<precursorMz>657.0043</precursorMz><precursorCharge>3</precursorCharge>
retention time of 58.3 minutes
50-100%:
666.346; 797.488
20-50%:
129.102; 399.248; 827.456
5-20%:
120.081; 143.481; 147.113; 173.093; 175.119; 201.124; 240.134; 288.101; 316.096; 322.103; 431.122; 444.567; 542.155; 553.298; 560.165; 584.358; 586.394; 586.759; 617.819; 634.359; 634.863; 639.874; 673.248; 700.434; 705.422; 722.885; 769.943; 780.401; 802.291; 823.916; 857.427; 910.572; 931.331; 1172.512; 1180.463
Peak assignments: 147.11: y1, 586.39: y6, 700.43: y7, 797.49: y8, 399.25: y8++, 910.57: y9, 584.36: y11++, 705.42: y13++, 769.94: y14++, 827.46: y15++, 316.10: b2, 431.12: b3, 560.17: b4, 673.25: b5, 802.29: b6, 931.33: b7, 1172.51: b9, 586.76: b9++, 129.10: y1-H2O, 639.87: y12-H2O++, 542.16: b4-H2O, 288.10: a2
Peptide: [Delta:H(2)C(2)]-EC[Carbamidomethyl]DELEEKLPNAIAALK
Posterior probability: 0.90
Other contenders: n/a
Monoisotopic mass: 1967.9874 Da
Explained intensity: 55%
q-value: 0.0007
Protein: Mitotic chromosome and X-chromosome-associated protein mix-1 (mix-1, Q09591)
Residues: 861-877
Taxon: Caenorhabditis elegans
Precursor neutral mass: 1967.991 Da

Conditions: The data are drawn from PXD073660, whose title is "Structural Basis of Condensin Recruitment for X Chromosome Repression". Biological source: Caenorhabditis elegans. Recorded for this sample: treatment: BS3 cross-linking; dose: 0.5 mM BS3; extract: in-gel trypsin digest of cross-linked bands. Digest: trypsin. Instrument: Orbitrap Ascend.